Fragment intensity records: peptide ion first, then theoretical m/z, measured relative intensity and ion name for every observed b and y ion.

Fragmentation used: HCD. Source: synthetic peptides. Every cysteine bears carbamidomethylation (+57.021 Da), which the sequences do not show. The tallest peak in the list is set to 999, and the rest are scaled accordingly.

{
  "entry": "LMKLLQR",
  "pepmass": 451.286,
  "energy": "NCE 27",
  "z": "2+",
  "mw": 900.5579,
  "ions": [[657.441,999,"y5"],[529.346,721,"y4"],[329.224,703,"y5^2+"],[394.744,481,"y6^2+"],[416.262,389,"y3"],[788.481,166,"y6"],[175.119,130,"y1"],[245.132,111,"b2"],[486.311,111,"b4"],[303.178,74,"y2"],[373.227,55,"b3"]]
}

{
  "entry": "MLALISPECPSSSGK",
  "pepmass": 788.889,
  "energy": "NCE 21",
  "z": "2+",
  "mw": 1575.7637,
  "ions": [[1035.441,999,"y10"],[948.409,609,"y9"],[429.253,480,"b4"],[542.337,400,"b5"],[1148.525,330,"y11"],[316.169,250,"b3"],[629.369,200,"b6"],[666.827,90,"y13^2+"],[245.132,70,"b2"],[562.283,60,"y6"],[1261.609,60,"y12"],[1332.646,50,"y13"],[631.308,40,"y12^2+"],[722.314,30,"y7"],[1015.495,30,"b9"],[204.134,20,"y2"],[291.166,20,"y3"],[518.224,20,"y10^2+"],[574.766,20,"y11^2+"],[147.113,10,"y1"],[723.369,10,"y14^2+"],[851.356,10,"y8"]]
}

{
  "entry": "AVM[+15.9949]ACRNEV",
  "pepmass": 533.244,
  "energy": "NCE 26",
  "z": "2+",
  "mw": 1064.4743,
  "ions": [[895.376,999,"y7"],[748.341,859,"y6"],[448.192,649,"y7^2+"],[171.113,400,"b2"],[318.148,400,"b3"],[474.705,340,"b8^2+"],[677.304,290,"y5"],[497.726,140,"y8^2+"],[517.273,130,"y4"],[948.403,90,"b8"],[389.185,70,"b4"],[819.360,70,"b7"],[410.184,50,"b7^2+"],[705.317,50,"b6"],[118.086,40,"y1"],[247.129,20,"y2"],[549.216,20,"b5"],[361.172,10,"y3"]]
}

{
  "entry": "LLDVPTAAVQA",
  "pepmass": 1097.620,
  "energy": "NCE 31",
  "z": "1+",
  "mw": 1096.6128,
  "ions": [[342.202,999,"b3"],[657.357,949,"y7"],[781.445,589,"b8"],[441.271,210,"b4"],[227.175,180,"b2"],[218.114,140,"y2"],[880.514,130,"b9"],[710.408,120,"b7"],[317.182,90,"y3"],[538.324,80,"b5"],[756.425,70,"y8"]]
}

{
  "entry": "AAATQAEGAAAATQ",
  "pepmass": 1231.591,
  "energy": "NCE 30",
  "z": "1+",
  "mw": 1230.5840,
  "ions": [[443.225,999,"b5"],[771.363,879,"b9"],[514.262,539,"b6"],[700.326,539,"b8"],[643.305,480,"b7"],[842.400,440,"b10"],[248.124,330,"y2"],[214.119,300,"b3"],[913.437,290,"b11"],[315.166,280,"b4"],[147.076,140,"y1"]]
}

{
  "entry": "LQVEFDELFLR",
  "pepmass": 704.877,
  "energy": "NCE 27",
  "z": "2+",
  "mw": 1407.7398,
  "ions": [[242.150,999,"b2"],[1167.604,729,"y9"],[1068.536,390,"y8"],[939.493,260,"y7"],[341.218,160,"b3"],[792.425,140,"y6"],[677.398,90,"y5"],[435.271,70,"y3"],[470.261,60,"b4"],[175.119,50,"y1"],[288.203,50,"y2"],[548.355,50,"y4"],[648.335,20,"y10^2+"],[584.306,10,"y9^2+"]]
}

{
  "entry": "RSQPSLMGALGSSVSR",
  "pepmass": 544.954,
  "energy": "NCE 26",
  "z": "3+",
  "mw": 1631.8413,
  "ions": [[592.305,999,"y6"],[928.467,539,"b9"],[429.219,260,"b8^2+"],[669.368,250,"b6"],[857.430,240,"b8"],[593.306,220,"b12^2+"],[705.389,210,"y7"],[535.283,190,"y5"],[833.448,190,"y9"],[464.737,180,"b9^2+"],[800.408,100,"b7"],[448.251,70,"y4"],[372.199,60,"b3"],[556.284,50,"b5"],[776.426,50,"y8"],[353.198,40,"y7^2+"],[361.219,40,"y3"],[400.708,40,"b7^2+"],[521.279,40,"b10^2+"],[964.488,40,"y10"],[262.151,30,"y2"],[278.646,30,"b5^2+"],[539.290,30,"y11^2+"],[549.790,30,"b11^2+"],[175.119,10,"y1"]]
}